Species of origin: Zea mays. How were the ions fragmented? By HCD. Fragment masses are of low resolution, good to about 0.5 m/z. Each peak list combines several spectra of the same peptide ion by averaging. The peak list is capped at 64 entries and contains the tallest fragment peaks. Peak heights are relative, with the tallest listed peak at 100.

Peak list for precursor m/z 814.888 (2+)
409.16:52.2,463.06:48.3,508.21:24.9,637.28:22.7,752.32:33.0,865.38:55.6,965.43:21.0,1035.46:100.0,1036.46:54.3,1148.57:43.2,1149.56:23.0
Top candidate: DDSYIAVLDEVFDK [confident]
PTMs: none
Formula: C73H109N15O27
Monoisotopic mass: 1627.7617 Da
Backbone bonds with an ion: 7 of 13
Protein match: Bifunctional aspartokinase/homoserine dehydrogenase 1, chloroplastic (AKHSDH1, P49079)
Residues: 150-163
Species: Zea mays
Order taken from the database: D1-Y4, A6-V7, F12-K14
Peaks accounted for:
y3 409.16
b4-H2O 463.06
y4 508.21
y5 637.28
y6 752.32
y7 865.38
y9 1035.46
y9 13C 1036.46
y10 1148.57
y10 13C 1149.56